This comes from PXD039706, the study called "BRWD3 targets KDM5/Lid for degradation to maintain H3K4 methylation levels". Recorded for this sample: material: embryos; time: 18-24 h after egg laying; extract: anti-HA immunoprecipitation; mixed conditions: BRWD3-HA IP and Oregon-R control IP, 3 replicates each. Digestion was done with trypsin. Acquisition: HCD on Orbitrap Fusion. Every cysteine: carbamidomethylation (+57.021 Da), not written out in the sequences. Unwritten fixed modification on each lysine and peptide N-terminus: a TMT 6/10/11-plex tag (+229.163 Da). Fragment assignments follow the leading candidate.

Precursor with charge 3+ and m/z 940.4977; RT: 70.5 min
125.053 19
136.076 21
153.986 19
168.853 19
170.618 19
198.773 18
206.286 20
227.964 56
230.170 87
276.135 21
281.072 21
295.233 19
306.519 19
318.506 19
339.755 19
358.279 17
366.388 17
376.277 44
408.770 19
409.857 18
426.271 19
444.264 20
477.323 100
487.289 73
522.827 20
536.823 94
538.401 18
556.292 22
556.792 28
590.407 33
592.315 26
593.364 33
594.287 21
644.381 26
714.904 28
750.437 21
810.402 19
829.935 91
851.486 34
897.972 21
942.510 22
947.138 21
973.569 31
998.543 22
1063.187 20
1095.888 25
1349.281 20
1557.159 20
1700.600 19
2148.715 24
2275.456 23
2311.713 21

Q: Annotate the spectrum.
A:
ion	m/z
y1+	376.277
y2+	477.323
y3+	590.407
y4+	750.437
y5+	851.486
b5+	973.569
b5++	487.289
b6++	536.823
b7++	593.364
b9++	714.904
b11++	829.935
imm Y	136.076
cleaved tag	230.170

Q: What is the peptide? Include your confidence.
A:
1. AKGEEVIQDDDYFTCITK - confident

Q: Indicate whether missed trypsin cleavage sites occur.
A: Cleavage was missed after K2, for a total of 1.

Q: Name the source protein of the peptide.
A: LD23875p (Dmel\CG10565, Q9VP77), residues 113 to 130.

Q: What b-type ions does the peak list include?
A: b5, b6, b7, b9 and b11.